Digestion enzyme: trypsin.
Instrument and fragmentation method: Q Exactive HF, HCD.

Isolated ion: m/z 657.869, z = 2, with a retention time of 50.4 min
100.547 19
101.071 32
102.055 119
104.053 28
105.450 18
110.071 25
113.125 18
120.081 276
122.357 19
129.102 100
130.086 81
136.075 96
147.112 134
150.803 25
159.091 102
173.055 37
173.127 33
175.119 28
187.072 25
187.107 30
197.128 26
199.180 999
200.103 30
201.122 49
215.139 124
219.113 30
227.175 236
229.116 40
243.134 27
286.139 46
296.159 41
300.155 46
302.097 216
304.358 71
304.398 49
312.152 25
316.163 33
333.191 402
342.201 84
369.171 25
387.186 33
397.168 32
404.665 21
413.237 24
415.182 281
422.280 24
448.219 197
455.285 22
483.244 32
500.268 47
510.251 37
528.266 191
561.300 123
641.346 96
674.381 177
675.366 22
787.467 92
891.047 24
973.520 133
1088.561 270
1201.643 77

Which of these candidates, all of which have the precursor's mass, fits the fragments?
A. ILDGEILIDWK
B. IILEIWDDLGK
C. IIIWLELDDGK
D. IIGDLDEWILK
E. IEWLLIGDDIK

Result: A, ILDGEILIDWK. Matching the b and y ions to the spectrum gives 13 for A, 4 for B, 4 for C, 4 for D and 3 for E.

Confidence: firm
Assigned peaks:
147.11 → y1
333.19 → y2
448.22 → y3
561.30 → y4
674.38 → y5
787.47 → y6
973.52 → y8
1088.56 → y9
1201.64 → y10
227.18 → b2
342.20 → b3
528.27 → b5
641.35 → b6
129.10 → y1-H2O
130.09 → y1-NH3
316.16 → y2-NH3
510.25 → b5-H2O
199.18 → a2
500.27 → a5
173.06 → internal-DG
187.07 → internal-GE
201.12 → internal-LD-CO
215.14 → internal-EI-CO
229.12 → internal-LD
243.13 → internal-EI
286.14 → internal-LDG
300.16 → internal-GEI
302.10 → internal-DGE
413.24 → internal-GEIL
415.18 → internal-LDGE
455.29 → internal-ILID
102.06 → imm. E
159.09 → imm. W